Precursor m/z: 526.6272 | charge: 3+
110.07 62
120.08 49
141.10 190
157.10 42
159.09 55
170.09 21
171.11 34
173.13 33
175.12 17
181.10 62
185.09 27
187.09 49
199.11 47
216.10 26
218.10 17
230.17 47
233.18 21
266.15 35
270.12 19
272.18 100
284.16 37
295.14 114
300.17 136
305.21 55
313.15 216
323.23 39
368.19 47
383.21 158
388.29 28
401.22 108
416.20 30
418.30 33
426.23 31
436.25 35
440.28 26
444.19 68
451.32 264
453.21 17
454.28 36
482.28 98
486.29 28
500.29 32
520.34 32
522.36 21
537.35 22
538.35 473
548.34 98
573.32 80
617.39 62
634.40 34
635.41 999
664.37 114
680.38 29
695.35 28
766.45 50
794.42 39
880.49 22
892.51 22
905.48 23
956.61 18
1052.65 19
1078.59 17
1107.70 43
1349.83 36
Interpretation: LWTVPTNMPSK(tmtpro)
How sure: very strong
Alternatives: none found
Modified residues: a TMTpro tag on K11
Monoisotopic mass: 1576.8608 Da
Precursor mass error: -0.6 ppm
Explained intensity: 69%
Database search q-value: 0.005
Observed mass: 1576.860 Da
Peak identities: 157.10 [int PS-CO], 159.09 [immonium W], 171.11 [int PT-CO], 181.10 [int PT-H2O], 185.09 [int PS], 199.11 [int PT], 216.10 [int TN], 272.18 [a2], 295.14 [int PTN-H2O], 300.17 [b2], 305.21 [intact tag], 313.15 [int PTN], 383.21 [b3-H2O], 401.22 [b3], 444.19 [int PTNM], 451.32 [y1], 482.28 [b4-H2O], 500.29 [b4], 520.34 [y2-H2O], 538.35 [y2], 617.39 [y3-H2O], 635.41 [y3], 680.38 [b6-H2O], 766.45 [y4], 794.42 [b7-H2O], 880.49 [y5], 1078.59 [y7]

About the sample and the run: The sample originates from Rattus norvegicus. Proteins were subjected to digestion with trypsin. MS used: Q Exactive HF.